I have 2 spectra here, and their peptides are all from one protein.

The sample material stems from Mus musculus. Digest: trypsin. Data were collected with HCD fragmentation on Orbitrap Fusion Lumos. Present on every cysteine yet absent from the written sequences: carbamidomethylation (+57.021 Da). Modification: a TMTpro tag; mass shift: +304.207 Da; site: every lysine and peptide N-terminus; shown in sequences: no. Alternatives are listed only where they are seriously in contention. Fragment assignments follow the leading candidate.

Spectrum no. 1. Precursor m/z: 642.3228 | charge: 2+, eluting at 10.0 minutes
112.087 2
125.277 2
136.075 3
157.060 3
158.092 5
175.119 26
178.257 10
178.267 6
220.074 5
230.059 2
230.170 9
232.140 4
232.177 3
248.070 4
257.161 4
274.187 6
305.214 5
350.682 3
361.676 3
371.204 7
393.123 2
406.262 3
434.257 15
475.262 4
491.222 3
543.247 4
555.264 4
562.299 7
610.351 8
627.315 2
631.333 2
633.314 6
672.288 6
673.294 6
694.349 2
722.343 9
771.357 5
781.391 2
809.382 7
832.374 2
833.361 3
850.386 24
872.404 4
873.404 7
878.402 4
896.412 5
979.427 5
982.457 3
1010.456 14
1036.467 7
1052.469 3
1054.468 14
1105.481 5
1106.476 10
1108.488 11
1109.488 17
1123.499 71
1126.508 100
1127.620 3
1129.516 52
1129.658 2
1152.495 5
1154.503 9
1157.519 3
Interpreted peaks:
R-NH3 immonium: 112.087
y1-NH3: 158.092
y1: 175.119
y2-NH3: 257.161
y2: 274.187
cleaved tag: 305.214
y3-NH3: 371.204
a1: 406.262
b1: 434.257
y4: 475.262
y5: 562.299
precursor-H2O(2+): 633.314
a3: 694.349
b3: 722.343
b4: 809.382
y7-H2O: 832.374
y7-NH3: 833.361
y7: 850.386
b5-H2O: 878.402
b5: 896.412
a6: 982.457
b6: 1010.456
What it could be:
- EQCSSNVR	99%

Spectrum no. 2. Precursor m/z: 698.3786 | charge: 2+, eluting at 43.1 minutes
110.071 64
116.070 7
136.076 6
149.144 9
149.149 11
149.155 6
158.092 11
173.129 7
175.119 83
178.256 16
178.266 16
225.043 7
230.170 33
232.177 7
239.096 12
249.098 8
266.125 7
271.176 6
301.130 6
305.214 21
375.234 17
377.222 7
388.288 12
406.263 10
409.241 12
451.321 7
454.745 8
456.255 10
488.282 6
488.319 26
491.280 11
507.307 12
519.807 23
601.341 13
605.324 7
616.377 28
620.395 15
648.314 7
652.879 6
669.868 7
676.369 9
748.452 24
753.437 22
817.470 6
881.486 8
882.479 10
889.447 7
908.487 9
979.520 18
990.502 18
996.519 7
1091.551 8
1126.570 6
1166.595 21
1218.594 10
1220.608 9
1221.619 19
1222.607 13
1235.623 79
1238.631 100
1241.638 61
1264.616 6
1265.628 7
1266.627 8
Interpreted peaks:
y1-NH3: 158.092
y1: 175.119
cleaved tag: 305.214
b1: 406.263
y4: 488.282
b2: 507.307
b3: 620.395
y5: 648.314
b4: 748.452
y7: 889.447
b5: 908.487
b6: 979.520
y8: 990.502
What it could be:
- TTLQCALER	90%
Probable co-eluting peptide: ADKDYHFKVDNDENEHQLSLR/5 at m/z 697.97, with y3 375.234, y4 488.319, b2 491.280, y5 616.377, y6 753.437, y7 882.479, y8 996.519

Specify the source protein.
F-box only protein 40 (Fbxo40, P62932).

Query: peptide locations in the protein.
EQCSSNVR (250-257), TTLQCALER (399-407).

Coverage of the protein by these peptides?
17 of 710 residues; coverage 2%.